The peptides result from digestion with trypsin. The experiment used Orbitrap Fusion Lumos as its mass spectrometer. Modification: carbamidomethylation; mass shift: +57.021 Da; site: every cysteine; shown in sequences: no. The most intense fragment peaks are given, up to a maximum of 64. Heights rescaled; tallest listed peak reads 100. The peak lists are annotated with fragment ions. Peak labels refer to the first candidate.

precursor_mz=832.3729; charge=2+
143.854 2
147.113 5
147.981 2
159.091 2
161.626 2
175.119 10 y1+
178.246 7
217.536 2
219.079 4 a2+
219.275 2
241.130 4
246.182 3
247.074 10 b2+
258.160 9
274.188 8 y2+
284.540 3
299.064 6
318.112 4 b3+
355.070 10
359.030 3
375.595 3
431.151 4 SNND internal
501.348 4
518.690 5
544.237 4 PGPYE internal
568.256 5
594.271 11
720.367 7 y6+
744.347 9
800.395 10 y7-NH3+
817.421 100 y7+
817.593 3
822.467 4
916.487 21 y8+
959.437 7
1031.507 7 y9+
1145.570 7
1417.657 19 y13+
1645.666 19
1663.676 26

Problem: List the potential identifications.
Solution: MDASNNDVPGPYEVR
ID confidence: confident, 99%
Close rivals: none

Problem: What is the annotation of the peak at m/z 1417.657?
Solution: At m/z 1417.657: y13+, corresponding to the last 13 residues (ASNNDVPGPYEVR), charge 1+.

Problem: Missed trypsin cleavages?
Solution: None were missed.

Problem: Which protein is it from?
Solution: Protein disulfide-isomerase (g.28161, A0A1B6EMG6, Cuerna arida), residues 419 to 433 (shared; other genes: 1).

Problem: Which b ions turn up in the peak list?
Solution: b2 and b3.